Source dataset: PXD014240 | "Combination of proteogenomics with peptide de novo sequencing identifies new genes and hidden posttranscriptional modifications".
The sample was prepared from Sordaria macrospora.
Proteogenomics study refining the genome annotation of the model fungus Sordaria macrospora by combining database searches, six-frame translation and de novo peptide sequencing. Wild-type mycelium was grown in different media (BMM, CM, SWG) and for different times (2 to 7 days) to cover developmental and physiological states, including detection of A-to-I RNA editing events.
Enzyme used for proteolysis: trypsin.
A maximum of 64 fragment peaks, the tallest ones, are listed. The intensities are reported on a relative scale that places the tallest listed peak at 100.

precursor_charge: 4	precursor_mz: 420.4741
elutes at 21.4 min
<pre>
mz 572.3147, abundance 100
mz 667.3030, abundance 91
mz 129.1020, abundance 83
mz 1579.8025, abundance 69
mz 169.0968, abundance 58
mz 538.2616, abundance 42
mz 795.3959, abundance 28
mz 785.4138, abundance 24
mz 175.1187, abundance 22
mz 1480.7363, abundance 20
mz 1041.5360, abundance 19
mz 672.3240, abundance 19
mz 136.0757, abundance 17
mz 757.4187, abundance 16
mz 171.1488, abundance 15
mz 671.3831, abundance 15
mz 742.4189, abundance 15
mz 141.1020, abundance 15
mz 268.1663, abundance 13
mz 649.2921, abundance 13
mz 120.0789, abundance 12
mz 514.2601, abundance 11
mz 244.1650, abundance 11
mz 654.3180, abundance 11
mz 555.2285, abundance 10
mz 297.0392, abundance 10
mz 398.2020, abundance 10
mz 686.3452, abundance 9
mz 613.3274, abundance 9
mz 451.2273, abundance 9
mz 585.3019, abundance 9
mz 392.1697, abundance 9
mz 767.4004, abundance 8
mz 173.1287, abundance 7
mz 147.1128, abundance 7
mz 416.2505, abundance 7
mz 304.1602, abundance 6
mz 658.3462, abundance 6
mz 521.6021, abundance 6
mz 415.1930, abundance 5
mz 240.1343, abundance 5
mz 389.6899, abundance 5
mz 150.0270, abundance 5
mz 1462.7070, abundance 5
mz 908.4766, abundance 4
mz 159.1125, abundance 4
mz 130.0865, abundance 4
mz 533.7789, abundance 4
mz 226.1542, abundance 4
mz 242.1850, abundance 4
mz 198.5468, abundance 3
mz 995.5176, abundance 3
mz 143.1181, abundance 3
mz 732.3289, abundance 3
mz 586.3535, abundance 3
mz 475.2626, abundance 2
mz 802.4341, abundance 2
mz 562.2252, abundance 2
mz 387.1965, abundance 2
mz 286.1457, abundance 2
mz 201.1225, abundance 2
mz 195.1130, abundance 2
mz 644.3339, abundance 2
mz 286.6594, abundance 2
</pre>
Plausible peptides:
1) VVREEASLKESFER (high, 99%)
Mods: none
Formula: C72H119N21O25
Monoisotopic mass: 1677.8686 Da
Protein match: Pyruvate carboxylase (SMACR_05967, A0A8S8ZUM7)
Location: 193-206
Species: Sordaria macrospora
Interpreted peaks: 120.0789 -> imm. F | 171.1488 -> a2 | 173.1287 -> SL-CO internal | 175.1187 -> y1 | 201.1225 -> SL internal | 242.1850 -> LK internal | 304.1602 -> y2 | 389.6899 -> y6-NH3 2+ | 398.2020 -> y6 2+ | 415.1930 -> REE internal | 451.2273 -> y3 | 514.2601 -> VREE internal | 533.7789 -> y9 2+ | 538.2616 -> y4 | 613.3274 -> b5 | 649.2921 -> y5-H2O | 667.3030 -> y5 | 795.3959 -> y6 | 908.4766 -> y7 | 995.5176 -> y8 | 1480.7363 -> y12 | 1579.8025 -> y13